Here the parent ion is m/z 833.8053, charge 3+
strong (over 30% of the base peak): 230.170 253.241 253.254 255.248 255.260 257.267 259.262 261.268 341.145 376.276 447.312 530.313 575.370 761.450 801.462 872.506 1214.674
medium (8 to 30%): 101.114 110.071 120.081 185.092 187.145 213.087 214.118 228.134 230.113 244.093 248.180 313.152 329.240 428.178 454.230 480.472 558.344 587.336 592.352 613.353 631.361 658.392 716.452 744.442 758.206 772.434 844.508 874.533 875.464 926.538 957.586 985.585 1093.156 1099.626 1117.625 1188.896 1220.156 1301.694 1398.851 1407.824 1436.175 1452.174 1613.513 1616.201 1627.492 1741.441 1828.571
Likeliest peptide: K[TMT6plex]GDTLGALNVSPDQLWQAK[TMT6plex] [99%]
Molecular formula: C106[13C]8H185N27[15N]2O33 | Monoisotopic mass: 2498.3899 Da | Share of listed intensity explained: 51% | Backbone bonds with an ion: 15 of 18 | Protein's organism: Mytilus galloprovincialis | Measured neutral mass: 2498.394 Da
Fragment assignments: {"230.170": "cleaved tag", "761.450": "y4", "575.370": "y3", "872.506": "b7", "447.312": "y2", "341.145": "internal PDQ", "530.313": "b3", "376.276": "y1", "1214.674": "y8", "801.462": "b6", "1099.626": "b9", "844.508": "a7", "631.361": "b4", "744.442": "b5", "1301.694": "y9", "716.452": "a5", "558.344": "y3-NH3", "454.230": "internal PDQL", "985.585": "b8", "874.533": "y5", "957.586": "a8", "428.178": "internal SPDQ", "613.353": "b4-H2O", "1117.625": "y7"}

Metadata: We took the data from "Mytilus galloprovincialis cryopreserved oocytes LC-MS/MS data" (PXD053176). The sample was taken from Mytilus galloprovincialis. Experimental condition: material: oocytes; multiplexed conditions: seawater control, DMSO 1.5 M, ethylene glycol 1.5 M, each cryoprotectant with flash freezing or monitored slow freezing; fraction: 6. The protease here was trypsin. For these measurements the instrument was LTQ Orbitrap Elite.